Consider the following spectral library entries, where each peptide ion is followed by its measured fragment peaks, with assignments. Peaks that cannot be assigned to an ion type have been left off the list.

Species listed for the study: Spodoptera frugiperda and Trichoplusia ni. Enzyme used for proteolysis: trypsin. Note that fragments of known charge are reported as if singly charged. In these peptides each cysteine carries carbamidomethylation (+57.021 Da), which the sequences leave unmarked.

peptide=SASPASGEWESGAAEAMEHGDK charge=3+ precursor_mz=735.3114
130.086 136 y1-NH3
131.082 497 a2
159.076 615 b2
159.092 223 imm(W)
238.119 601 int(ASP-H2O)
246.109 281 b3
256.130 286 int(ASP)
319.161 151 y3
325.151 244 b4-H2O
456.222 301 y4
628.272 125 int(PASGEW)
716.303 443 y6
750.329 495 y14-H2O++
787.334 760 y7
895.869 241 y17++
898.368 367 y8-H2O
916.387 510 y8
969.415 125 y9-H2O
987.424 844 y9
1058.469 139 y10
1098.442 140 y11-NH3
1115.486 472 y11
1202.504 657 y12
1331.556 564 y13
1517.628 145 y14
1958.823 999 y19
Assignment confidence: 0.99

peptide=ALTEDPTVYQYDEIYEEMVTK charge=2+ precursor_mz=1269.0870
157.134 241 a2
185.128 205 b2
268.168 234 b3-H2O
280.166 457 int(PTV-H2O)
286.176 153 b3
298.179 165 int(PTV)
346.126 714 int(TED)
347.230 144 y3
478.264 206 y4
512.241 288 b5-H2O
607.314 176 y5
736.365 465 y6
899.424 956 y7
1012.493 242 y8
1141.533 360 y9
1256.576 686 y10
1419.645 262 y11
1547.716 470 y12
1710.755 999 y13
Assignment confidence: 0.99

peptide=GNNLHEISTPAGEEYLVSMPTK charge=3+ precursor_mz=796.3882
129.102 77 y1-H2O
136.076 156 imm(Y)
141.102 108 int(PA-CO)
147.113 135 y1
169.097 159 int(PA)
226.117 125 int(PAG)
259.094 104 int(EE)
345.214 999 y3
355.164 344 int(PAGE)
476.257 132 y4
484.204 188 int(PAGEE)
563.287 594 y5
662.357 625 y6
665.304 599 b6
711.360 154 y13++
775.440 558 y7
778.387 637 b7
938.499 582 y8
948.463 442 b9-H2O
966.472 395 b9
1253.606 185 y11
1320.622 103 b13
Assignment confidence: 0.99